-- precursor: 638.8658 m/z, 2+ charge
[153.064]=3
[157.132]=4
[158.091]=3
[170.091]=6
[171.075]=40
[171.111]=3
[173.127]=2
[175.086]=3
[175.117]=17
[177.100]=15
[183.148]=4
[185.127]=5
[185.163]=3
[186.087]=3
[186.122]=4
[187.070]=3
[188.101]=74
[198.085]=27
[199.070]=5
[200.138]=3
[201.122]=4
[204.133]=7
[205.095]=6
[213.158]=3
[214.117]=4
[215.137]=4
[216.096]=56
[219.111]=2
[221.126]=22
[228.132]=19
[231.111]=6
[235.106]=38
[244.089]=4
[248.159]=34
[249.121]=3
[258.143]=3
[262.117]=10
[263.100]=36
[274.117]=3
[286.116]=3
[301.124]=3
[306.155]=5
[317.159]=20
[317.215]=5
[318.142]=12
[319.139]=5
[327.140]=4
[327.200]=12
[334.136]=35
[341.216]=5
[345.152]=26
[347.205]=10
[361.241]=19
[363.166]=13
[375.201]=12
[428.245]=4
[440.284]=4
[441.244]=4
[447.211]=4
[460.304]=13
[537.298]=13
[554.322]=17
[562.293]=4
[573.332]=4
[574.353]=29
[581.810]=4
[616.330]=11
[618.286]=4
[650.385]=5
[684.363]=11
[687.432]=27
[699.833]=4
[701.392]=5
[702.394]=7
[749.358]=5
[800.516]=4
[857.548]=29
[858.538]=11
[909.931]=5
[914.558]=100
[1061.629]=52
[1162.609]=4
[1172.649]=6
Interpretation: NTFGGLINVITK [0.99]
Calculated mass: 1275.7187 Da | Precursor error: -1.3 ppm | Intensity explained: 61% | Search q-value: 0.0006 | Precursor neutral mass: 1275.717 Da | Order not fixed by the main ion series: N1-T2, T11-K12
Identified fragments: y9 = 914.558, a2 = 188.101, b2 = 216.096, y10 = 1061.629, y2 = 248.159, y5 = 574.353, y8 = 857.548, b2-H2O = 198.085, y6 = 687.432, b3-H2O = 345.152, internal TF-CO = 221.126, internal IN = 228.132, y3 = 361.241, internal FG-CO = 177.100, b3 = 363.166, y4 = 460.304, internal FGGL = 375.201, internal INV = 327.200, internal FGG = 262.117, internal TF-H2O = 231.111, internal FG = 205.095, internal LIN = 341.216, b2-NH3 = 199.070, internal NV-CO = 186.122, y7 = 800.516, internal NV = 214.117, internal LINV = 440.284, y11-NH3^2 = 573.332, internal NVIT = 428.245, internal IT = 215.137, internal GL = 171.111, internal VI-CO = 185.163, internal TF = 249.121, internal IN-CO = 200.138, internal VI = 213.158

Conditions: Digestion protease: trypsin. Acquisition was done on Q Exactive.